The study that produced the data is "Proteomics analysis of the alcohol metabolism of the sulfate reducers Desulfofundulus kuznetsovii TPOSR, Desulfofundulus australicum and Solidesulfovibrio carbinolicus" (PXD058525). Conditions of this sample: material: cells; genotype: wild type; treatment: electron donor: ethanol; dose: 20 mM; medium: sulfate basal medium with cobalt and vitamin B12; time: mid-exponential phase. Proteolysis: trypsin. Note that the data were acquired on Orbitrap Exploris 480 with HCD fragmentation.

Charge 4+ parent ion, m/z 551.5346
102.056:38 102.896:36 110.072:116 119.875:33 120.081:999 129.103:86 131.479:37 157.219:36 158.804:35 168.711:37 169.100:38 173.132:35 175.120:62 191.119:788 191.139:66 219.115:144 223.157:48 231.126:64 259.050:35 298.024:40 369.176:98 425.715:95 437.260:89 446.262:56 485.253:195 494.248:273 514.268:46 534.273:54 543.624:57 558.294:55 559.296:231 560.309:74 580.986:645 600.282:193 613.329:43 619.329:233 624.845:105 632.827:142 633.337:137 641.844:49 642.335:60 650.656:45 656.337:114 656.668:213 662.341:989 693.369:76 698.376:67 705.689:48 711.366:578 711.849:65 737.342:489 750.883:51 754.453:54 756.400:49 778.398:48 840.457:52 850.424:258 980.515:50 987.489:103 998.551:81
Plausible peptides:
1) AFEDLRELNKHIHDFYR (prob. 99%)
Precursor mass error: +5.6 ppm | Matched intensity: 70% | Bond coverage: 11 of 16 | Protein match: L-aspartate oxidase (nadB, A0A4P6HL14) | Order not shown by the fragments: L5-N9, F15-Y16
Explained peaks: imm. E 102.056, imm. H 110.072, imm. F 120.081, y1 175.120, a2 191.119, b2 219.115, y5^2 369.176, y6^2 425.715, y3 485.253, y7^2 494.248, int EDLR 514.268, y8^2 558.294, y13^3 580.986, y4 600.282, y14^3 619.329, y15^3 662.341, y16^3 711.366, y5 737.342, y6 850.424, y7 987.489